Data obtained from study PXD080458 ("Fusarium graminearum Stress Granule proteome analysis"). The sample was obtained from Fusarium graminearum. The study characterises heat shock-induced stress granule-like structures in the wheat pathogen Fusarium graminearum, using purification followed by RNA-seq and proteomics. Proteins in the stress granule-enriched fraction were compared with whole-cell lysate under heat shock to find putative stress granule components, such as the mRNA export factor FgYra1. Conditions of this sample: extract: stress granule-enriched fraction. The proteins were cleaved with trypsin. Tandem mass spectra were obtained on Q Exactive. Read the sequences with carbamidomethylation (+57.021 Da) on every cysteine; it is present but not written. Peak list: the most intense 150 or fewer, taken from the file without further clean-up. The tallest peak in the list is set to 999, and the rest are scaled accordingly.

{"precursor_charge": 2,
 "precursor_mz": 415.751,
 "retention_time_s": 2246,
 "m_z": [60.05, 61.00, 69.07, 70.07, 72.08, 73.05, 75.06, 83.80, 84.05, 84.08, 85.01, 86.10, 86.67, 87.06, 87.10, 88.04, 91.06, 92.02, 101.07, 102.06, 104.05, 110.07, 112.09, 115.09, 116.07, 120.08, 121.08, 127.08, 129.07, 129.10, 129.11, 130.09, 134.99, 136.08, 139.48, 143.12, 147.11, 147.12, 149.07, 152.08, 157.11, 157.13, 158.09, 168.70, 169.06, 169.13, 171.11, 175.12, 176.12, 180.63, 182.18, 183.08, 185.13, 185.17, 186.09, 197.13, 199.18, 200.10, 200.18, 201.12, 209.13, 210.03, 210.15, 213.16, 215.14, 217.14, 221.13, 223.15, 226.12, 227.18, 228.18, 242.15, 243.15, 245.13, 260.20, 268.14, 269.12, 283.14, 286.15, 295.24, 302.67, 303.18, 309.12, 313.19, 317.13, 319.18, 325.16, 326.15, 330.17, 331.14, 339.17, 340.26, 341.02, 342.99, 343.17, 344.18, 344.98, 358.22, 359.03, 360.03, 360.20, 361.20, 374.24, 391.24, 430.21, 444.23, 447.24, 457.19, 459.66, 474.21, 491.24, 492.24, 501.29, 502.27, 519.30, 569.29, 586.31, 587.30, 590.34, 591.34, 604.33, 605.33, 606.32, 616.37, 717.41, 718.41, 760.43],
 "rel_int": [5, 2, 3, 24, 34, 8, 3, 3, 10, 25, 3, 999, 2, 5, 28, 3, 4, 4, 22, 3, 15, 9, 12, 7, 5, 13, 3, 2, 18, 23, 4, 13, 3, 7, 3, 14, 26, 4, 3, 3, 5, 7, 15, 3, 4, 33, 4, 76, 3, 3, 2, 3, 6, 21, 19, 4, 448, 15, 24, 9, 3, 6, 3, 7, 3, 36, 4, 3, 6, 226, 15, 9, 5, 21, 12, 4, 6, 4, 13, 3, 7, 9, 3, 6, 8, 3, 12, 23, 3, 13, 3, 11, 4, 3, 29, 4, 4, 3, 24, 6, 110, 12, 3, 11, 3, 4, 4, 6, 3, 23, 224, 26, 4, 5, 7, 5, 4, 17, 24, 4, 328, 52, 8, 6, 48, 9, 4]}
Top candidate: LLLMGQR, 99%
Chemical formula: C36H67N11O9S; Theoretical neutral mass: 829.4844 Da; Share of listed intensity explained: 81%; Bonds covered: 6 of 6; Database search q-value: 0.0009
Fragment assignments: 175.12 -> y1 | 303.18 -> y2 | 360.20 -> y3 | 491.24 -> y4 | 604.33 -> y5 | 302.67 -> y5(2+) | 717.41 -> y6 | 227.18 -> b2 | 340.26 -> b3 | 157.11 -> y1-H2O | 158.09 -> y1-NH3 | 286.15 -> y2-NH3 | 343.17 -> y3-NH3 | 474.21 -> y4-NH3 | 587.30 -> y5-NH3 | 199.18 -> a2 | 186.09 -> int. GQ | 217.14 -> int. LM-CO | 245.13 -> int. LM | 317.13 -> int. MGQ | 430.21 -> int. LMGQ | 84.05 -> Imm-Q-NH3 | 86.10 -> Imm-L/I | 101.07 -> Imm-Q | 104.05 -> Imm-M | 112.09 -> Imm-R-NH3 | 129.11 -> Imm-R | 87.10 -> Imm-L/I M+1 | 176.12 -> y1 M+1 | 200.18 -> a2 M+1 | 228.18 -> b2 M+1 | 344.18 -> y3-NH3 M+1 | 361.20 -> y3 M+1 | 492.24 -> y4 M+1 | 605.33 -> y5 M+1 | 718.41 -> y6 M+1
Likely also present: AGLAQMLK (2+, m/z 416.24): 129.07 -> b2 | 147.11 -> y1 | 242.15 -> b3 | 260.20 -> y2 | 313.19 -> b4 | 391.24 -> y3 | 519.30 -> y4 | 590.34 -> y5